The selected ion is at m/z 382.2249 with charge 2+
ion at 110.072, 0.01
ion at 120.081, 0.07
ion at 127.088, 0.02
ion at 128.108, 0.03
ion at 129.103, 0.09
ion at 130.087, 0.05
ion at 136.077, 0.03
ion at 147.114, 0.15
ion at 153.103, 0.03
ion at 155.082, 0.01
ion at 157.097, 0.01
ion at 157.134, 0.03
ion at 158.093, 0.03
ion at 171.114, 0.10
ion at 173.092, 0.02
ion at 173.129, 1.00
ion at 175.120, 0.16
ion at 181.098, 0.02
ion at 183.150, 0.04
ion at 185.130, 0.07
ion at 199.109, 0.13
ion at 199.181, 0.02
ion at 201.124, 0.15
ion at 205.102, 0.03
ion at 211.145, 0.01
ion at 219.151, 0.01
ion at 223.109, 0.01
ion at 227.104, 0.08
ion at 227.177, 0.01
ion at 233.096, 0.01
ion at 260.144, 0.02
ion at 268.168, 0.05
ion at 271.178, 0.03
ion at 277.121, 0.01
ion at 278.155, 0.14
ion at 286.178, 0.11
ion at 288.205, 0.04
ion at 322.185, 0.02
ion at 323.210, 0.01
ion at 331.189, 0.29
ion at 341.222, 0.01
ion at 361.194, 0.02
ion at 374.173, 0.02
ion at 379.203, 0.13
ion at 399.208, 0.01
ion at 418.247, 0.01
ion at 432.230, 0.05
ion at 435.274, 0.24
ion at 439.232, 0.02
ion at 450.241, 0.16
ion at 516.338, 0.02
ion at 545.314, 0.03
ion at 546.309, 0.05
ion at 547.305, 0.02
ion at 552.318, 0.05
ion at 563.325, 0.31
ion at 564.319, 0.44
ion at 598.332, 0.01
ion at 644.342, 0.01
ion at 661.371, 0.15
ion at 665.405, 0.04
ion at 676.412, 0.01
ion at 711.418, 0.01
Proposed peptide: SLLATMK (99%)
Modifications: none; Formula: C33H62N8O10S; Calculated monoisotopic mass: 762.4310 Da; Explained intensity: 54%; Backbone bonds with an ion: 6 of 6; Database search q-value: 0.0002; Species: Homo sapiens; Observed mass: 762.435 Da
Annotated peaks:
ion at 110.072, 0.01 (none)
ion at 120.081, 0.07 (none)
ion at 127.088, 0.02 (none)
ion at 128.108, 0.03 (none)
ion at 129.103, 0.09 (y1-18)
ion at 130.087, 0.05 (y1-17)
ion at 136.077, 0.03 (none)
ion at 147.114, 0.15 (y1)
ion at 153.103, 0.03 (none)
ion at 155.082, 0.01 (int AT-18)
ion at 157.097, 0.01 (none)
ion at 157.134, 0.03 (int LA-28)
ion at 158.093, 0.03 (none)
ion at 171.114, 0.10 (none)
ion at 173.092, 0.02 (int AT)
ion at 173.129, 1.00 (a2)
ion at 175.120, 0.16 (none)
ion at 181.098, 0.02 (none)
ion at 183.150, 0.04 (none)
ion at 185.130, 0.07 (int LA)
ion at 199.109, 0.13 (none)
ion at 199.181, 0.02 (int LL-28)
ion at 201.124, 0.15 (b2)
ion at 205.102, 0.03 (int TM-28)
ion at 211.145, 0.01 (none)
ion at 219.151, 0.01 (none)
ion at 223.109, 0.01 (none)
ion at 227.104, 0.08 (none)
ion at 227.177, 0.01 (int LL)
ion at 233.096, 0.01 (int TM)
ion at 260.144, 0.02 (y2-18)
ion at 268.168, 0.05 (int LAT-18)
ion at 271.178, 0.03 (none)
ion at 277.121, 0.01 (none)
ion at 278.155, 0.14 (y2)
ion at 286.178, 0.11 (int LAT)
ion at 288.205, 0.04 (none)
ion at 322.185, 0.02 (none)
ion at 323.210, 0.01 (none)
ion at 331.189, 0.29 (none)
ion at 341.222, 0.01 (none)
ion at 361.194, 0.02 (y3-18)
ion at 374.173, 0.02 (none)
ion at 379.203, 0.13 (y3)
ion at 399.208, 0.01 (none)
ion at 418.247, 0.01 (none)
ion at 432.230, 0.05 (y4-18)
ion at 435.274, 0.24 (none)
ion at 439.232, 0.02 (none)
ion at 450.241, 0.16 (y4)
ion at 516.338, 0.02 (none)
ion at 545.314, 0.03 (y5-18)
ion at 546.309, 0.05 (none)
ion at 547.305, 0.02 (none)
ion at 552.318, 0.05 (none)
ion at 563.325, 0.31 (y5)
ion at 564.319, 0.44 (none)
ion at 598.332, 0.01 (none)
ion at 644.342, 0.01 (none)
ion at 661.371, 0.15 (none)
ion at 665.405, 0.04 (none)
ion at 676.412, 0.01 (y6)
ion at 711.418, 0.01 (none)

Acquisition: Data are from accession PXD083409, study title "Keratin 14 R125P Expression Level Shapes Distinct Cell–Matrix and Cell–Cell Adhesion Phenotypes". Sampled organism(s): Homo sapiens. The sample: material: integrin adhesion complexes from keratinocytes; time: 72 h culture; extract: DTBP-crosslinked integrin adhesion complex isolation, in-gel trypsin digestion. Enzyme: trypsin. MS/MS acquired on Q Exactive HF.